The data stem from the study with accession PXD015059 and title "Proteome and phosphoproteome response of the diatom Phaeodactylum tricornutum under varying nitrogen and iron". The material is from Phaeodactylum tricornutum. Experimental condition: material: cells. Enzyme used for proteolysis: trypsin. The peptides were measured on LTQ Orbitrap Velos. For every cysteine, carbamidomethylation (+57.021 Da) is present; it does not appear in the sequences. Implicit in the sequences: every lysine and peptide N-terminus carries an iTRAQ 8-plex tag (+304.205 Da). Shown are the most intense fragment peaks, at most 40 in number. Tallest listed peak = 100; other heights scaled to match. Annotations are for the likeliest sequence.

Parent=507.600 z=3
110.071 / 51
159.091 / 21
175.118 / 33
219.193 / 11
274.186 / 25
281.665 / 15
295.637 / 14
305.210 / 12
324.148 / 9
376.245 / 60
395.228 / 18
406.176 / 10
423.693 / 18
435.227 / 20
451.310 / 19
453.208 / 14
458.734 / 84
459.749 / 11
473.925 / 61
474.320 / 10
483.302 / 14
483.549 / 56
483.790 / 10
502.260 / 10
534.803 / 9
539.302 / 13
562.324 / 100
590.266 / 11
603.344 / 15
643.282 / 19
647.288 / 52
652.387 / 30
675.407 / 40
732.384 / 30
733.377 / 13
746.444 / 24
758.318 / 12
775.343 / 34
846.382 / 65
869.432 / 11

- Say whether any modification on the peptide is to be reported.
  No, nothing to report.

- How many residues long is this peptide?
  Number of residues: 10.

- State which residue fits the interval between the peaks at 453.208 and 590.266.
  Observed difference: 137.058. Matching residue: histidine (H). Residue mass: 137.059.

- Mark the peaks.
  175.118 y1 +R, 453.208 y3 +YD, 590.266 y4 +H, 295.637 y4^2, 647.288 y5 +G, 324.148 y5^2, 775.343 y6 +Q, 846.382 y7 +A, 423.693 y7^2, 376.245 b1 +A, 562.324 b2 +W, 675.407 b3 +I, 746.444 b4 +A, 534.803 b7^2 +QGH, 758.318 y6-NH3, 110.071 imm H, 159.091 imm W, 305.210 cleaved tag

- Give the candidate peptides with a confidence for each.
    AWIAQGHYDR | 0.99